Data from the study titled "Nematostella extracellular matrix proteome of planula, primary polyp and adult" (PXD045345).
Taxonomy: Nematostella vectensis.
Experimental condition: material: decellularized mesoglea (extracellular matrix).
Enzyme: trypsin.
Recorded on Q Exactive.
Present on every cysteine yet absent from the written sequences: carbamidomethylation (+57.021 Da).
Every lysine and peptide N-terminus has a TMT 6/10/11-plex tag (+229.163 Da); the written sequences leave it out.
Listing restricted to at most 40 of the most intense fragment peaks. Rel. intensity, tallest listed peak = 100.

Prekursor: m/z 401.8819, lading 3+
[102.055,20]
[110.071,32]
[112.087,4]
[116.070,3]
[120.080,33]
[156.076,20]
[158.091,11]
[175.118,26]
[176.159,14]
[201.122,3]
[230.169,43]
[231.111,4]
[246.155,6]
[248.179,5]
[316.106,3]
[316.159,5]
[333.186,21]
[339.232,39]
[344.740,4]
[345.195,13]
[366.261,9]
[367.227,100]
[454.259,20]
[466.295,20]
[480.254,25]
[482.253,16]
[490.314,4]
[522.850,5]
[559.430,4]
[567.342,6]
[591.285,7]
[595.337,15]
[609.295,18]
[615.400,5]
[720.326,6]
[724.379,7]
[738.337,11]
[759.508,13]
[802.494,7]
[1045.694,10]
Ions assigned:
y1 +R: 175.118
y2 +A: 246.155
y3 +S: 333.186
y4 +F: 480.254
y5 +E: 609.295
y6 +E: 738.337
b1 +H: 367.227
b2 +V: 466.295
b3 +E: 595.337
b4 +E: 724.379
y1-NH3: 158.091
y3-NH3: 316.159
y5-H2O: 591.285
y6-H2O: 720.326
a1: 339.232
a3: 567.342
Imm-E: 102.055
Imm-H: 110.071
Imm-R-NH3: 112.087
Imm-F: 120.080
cleaved tag: 230.169
Sequence: HVEEFSAR (99%)
Modified residues: only the fixed ones
Molecular formula: C50[13C]4H83N14[15N]O16
Theoretical neutral mass: 1202.6247 Da
Matched intensity: 74%
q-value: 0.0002
Source protein: DNA replication licensing factor MCM6 (NEMVEDRAFT_v1g192492, A7SQR1)
Organism: Nematostella vectensis